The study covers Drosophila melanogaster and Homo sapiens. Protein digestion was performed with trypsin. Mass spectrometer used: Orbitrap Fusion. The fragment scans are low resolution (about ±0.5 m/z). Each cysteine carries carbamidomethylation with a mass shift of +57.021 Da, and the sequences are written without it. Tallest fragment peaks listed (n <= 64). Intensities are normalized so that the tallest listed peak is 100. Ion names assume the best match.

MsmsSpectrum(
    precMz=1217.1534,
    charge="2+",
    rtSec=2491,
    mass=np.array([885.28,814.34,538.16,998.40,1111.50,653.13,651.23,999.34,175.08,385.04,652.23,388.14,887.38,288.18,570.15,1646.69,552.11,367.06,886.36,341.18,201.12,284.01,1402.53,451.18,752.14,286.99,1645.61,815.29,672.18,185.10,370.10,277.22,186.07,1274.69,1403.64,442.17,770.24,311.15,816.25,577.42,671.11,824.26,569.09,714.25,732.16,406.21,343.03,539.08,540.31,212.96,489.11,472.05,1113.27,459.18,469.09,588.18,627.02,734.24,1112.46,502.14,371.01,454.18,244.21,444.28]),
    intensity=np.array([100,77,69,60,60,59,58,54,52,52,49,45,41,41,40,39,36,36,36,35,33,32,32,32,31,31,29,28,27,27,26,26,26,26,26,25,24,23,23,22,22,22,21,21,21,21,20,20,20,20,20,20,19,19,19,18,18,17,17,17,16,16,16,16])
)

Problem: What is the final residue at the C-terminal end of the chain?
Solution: That is arginine (R).

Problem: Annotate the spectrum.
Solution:
175.08,y(1)
288.18,y(2)
451.18,y(3)
538.16,y(4)
651.23,y(5)
814.34,y(6)
885.28,y(7)
998.40,y(8)
1111.50,y(9)
1274.69,y(10)
1402.53,y(11)
201.12,b(2)
588.18,b(6)
284.01,b(3)-18
385.04,b(4)-18
442.17,b(5)-18
570.15,b(6)-18
671.11,b(7)-18
672.18,b(7)-17
770.24,b(8)-18
539.08,y(4) iso1
815.29,y(6) iso1
886.36,y(7) iso1
1112.46,y(9) iso1
1403.64,y(11) iso1

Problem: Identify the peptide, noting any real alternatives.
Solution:
- SLTTGQTVSGVQYLLAYLSYIR (confidence 0.99)

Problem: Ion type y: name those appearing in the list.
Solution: y1, y2, y3, y4, y5, y6, y7, y8, y9, y10 and y11.

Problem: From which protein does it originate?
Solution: Signal recognition particle subunit SRP68 (Srp68, Q9VSS2, Drosophila melanogaster), residues 335 to 356.

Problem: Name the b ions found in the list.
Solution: b2 and b6.